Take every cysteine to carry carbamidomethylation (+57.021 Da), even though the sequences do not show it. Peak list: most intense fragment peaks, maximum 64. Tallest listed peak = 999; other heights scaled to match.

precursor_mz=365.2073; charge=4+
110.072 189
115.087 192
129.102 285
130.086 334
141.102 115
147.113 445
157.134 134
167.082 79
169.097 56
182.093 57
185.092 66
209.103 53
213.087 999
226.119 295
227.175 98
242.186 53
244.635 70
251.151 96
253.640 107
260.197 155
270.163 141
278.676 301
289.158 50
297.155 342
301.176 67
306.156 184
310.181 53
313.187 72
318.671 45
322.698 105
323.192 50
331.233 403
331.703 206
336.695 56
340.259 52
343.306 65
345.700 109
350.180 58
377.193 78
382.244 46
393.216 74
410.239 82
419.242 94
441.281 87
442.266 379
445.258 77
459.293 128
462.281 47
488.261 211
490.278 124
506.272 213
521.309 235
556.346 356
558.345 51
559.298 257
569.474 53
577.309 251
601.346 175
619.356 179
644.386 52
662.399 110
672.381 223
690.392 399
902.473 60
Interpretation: APAHLSLPDPQALK 99%
Mods: none
Theoretical neutral mass: 1456.8038 Da
Precursor error: -2.5 ppm
Matched intensity: 77%
Bond coverage: 10 of 13
Measured neutral mass: 1456.800 Da
Stretches of unproven order: A1-P2, A3-H4, P8-D9
Ions assigned: 147.113 is y1, 260.197 is y2, 331.233 is y3, 459.293 is y4, 556.346 is y5, 278.676 is y5++, 169.097 is b2, 377.193 is b4, 490.278 is b5, 577.309 is b6, 289.158 is b6++, 690.392 is b7, 345.700 is b7++, 902.473 is b9, 129.102 is y1-H2O, 130.086 is y1-NH3, 242.186 is y2-H2O, 441.281 is y4-H2O, 442.266 is y4-NH3, 270.163 is y5-NH3++, 559.298 is b6-H2O, 672.381 is b7-H2O, 336.695 is b7-H2O++, 141.102 is a2, 462.281 is a5, 662.399 is a7, 185.092 is internal PD-CO, 209.103 is internal AH, 213.087 is internal PD, 226.119 is internal PQ, 251.151 is internal HL, 297.155 is internal PQA, 306.156 is internal PAH, 313.187 is internal QAL, 410.239 is internal PQAL, 419.242 is internal PAHL, 506.272 is internal PAHLS, 619.356 is internal PAHLSL, 110.072 is immonium H

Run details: The sample comes from Homo sapiens. The proteins had been digested by trypsin. The method of fragmentation was HCD.